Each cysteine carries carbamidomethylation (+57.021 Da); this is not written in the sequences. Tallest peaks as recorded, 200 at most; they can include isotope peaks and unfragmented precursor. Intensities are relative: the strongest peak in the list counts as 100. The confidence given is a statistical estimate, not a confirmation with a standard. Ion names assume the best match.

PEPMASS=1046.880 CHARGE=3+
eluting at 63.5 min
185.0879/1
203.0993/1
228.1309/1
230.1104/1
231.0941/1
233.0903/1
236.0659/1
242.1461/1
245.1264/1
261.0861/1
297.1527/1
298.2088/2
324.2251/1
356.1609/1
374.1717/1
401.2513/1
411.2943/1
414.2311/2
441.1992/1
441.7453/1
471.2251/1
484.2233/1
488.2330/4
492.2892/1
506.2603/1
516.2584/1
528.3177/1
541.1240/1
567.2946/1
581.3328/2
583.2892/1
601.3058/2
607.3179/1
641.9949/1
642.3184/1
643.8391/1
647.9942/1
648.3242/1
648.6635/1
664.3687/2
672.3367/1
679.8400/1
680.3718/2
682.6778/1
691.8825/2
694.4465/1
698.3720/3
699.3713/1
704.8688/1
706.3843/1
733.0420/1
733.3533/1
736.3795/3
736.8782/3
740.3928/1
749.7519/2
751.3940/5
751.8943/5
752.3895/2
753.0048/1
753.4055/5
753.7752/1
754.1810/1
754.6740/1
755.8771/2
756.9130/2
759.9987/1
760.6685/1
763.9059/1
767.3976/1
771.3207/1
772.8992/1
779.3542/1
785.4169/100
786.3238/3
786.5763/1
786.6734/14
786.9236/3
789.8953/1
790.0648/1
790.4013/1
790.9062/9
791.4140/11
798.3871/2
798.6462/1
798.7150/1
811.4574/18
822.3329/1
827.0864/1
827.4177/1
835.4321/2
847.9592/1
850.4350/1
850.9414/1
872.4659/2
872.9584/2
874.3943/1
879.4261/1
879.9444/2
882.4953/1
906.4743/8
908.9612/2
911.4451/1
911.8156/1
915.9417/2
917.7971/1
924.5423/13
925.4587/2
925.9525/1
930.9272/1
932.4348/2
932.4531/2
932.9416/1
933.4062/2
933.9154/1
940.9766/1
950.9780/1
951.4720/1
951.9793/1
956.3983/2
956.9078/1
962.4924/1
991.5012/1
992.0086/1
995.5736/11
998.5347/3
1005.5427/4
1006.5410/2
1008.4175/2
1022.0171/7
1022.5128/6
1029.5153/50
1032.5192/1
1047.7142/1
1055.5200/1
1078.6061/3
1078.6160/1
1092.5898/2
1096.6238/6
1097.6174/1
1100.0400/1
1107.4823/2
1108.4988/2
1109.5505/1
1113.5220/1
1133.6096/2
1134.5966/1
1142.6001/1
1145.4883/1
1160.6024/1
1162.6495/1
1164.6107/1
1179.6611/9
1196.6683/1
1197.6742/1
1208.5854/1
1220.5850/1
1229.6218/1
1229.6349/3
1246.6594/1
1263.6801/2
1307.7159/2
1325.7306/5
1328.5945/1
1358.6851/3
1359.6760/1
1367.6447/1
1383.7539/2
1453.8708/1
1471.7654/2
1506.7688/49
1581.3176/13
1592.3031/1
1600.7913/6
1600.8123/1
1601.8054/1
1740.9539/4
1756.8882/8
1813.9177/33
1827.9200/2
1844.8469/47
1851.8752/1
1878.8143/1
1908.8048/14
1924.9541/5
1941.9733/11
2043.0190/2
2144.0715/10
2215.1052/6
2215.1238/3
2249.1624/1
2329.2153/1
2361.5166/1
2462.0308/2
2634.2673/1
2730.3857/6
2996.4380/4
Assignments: 680.3718 y5, 932.4531 y7, 1029.5153 y8, 1142.6001 y9, 1229.6349 y10, 1358.6851 y11, 679.8400 y11²⁺, 1471.7654 y12, 736.3795 y12²⁺, 1600.7913 y13, 850.4350 y14²⁺, 1756.8882 y15, 1813.9177 y16, 1941.9733 y17, 2043.0190 y18, 1022.0171 y18²⁺, 2144.0715 y19, 2215.1052 y20, 1164.6107 y21²⁺, 231.0941 b2, 488.2330 b4, 698.3720 b6, 811.4574 b7, 924.5423 b8, 995.5736 b9, 1096.6238 b10, 1197.6742 b11, 1325.7306 b12, 691.8825 b13²⁺, 506.2603 y8-H2O²⁺, 1924.9541 y17-NH3, 962.4924 y17-H2O²⁺, 1078.6061 b10-H2O, 1179.6611 b11-H2O, 1307.7159 b12-H2O, 203.0993 a2, 411.2943 internal ILIA, 699.3713 b6 13C, 736.8782 y12²⁺ 13C, 850.9414 y14²⁺ 13C, 1022.5128 y18²⁺ 13C, 1097.6174 b10 13C, 1601.8054 y13 13C
Candidate peptides:
#1 TEKEPILIATTQGGVEIESIPHDQLYTR [99%]
Molecular formula: C138H224N36O47
Matched intensity: 35%
Bonds covered: 19 of 27
Residues the ladder does not order: T1-E2, K3-E4, P5-I6, H22-D23, Q24-R28

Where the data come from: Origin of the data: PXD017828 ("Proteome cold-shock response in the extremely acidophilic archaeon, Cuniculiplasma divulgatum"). The sample derives from Cuniculiplasma divulgatum. Sample details: strain: S5 (JCM 30642T); material: cells; medium: modified DSMZ medium 88. The protease here was trypsin.